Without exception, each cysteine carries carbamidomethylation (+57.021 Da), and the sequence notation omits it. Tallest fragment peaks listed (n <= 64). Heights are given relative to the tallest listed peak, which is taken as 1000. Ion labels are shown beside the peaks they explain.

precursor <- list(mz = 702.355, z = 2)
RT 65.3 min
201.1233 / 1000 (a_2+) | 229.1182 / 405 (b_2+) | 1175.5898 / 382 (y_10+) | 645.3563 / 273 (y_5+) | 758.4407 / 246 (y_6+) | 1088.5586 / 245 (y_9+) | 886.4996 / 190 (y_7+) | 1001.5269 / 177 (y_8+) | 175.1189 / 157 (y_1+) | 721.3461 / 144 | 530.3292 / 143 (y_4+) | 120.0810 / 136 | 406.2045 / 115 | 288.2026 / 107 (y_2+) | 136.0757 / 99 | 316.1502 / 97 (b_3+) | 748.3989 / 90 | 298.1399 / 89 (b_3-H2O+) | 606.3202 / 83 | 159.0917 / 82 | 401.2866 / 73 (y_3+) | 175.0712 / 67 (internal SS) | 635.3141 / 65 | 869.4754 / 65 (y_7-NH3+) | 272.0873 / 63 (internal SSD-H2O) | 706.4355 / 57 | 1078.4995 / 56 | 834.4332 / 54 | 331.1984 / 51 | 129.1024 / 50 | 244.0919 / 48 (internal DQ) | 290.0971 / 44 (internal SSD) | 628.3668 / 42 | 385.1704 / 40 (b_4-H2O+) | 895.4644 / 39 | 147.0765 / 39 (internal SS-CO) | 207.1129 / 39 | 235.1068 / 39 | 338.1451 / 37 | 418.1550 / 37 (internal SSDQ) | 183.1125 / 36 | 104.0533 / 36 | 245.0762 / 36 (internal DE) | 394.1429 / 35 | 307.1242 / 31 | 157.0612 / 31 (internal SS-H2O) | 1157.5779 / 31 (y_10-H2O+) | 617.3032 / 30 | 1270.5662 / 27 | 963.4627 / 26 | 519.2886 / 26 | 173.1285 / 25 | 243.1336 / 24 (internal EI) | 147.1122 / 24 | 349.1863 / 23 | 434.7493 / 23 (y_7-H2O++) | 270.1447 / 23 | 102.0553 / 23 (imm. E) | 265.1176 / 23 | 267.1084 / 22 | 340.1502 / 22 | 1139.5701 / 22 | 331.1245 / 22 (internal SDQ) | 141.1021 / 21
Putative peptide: DLSSDQLDEILR
Chance of being right: 99%
Could also be: none found
Modifications: none; Chemical formula: C58H98N16O24; Theoretical neutral mass: 1402.6940 Da; Explained intensity: 71%; Species: Psylliodes chrysocephalus; Precursor neutral mass: 1402.695 Da; Order taken from the database: D1-L2
Probable second peptide in the scan: EHAPSIIFMDEIDSIGSSR (3+), giving b_2+ 267.1084, b_3+ 338.1451, y_4+ 406.2045, y_5+ 519.2886, y_6+ 606.3202, b_6+ 635.3141, y_7+ 721.3461, b_7+ 748.3989, y_8+ 834.4332, b_8+ 895.4644, y_10+ 1078.4995

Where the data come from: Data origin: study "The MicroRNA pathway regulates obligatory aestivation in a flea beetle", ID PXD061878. Sampled organism(s): Psylliodes chrysocephalus. Experimental condition: material: whole body, adult females (pool of 4). Digestion protease: trypsin. Fragment spectra were generated by HCD and measured on Q Exactive.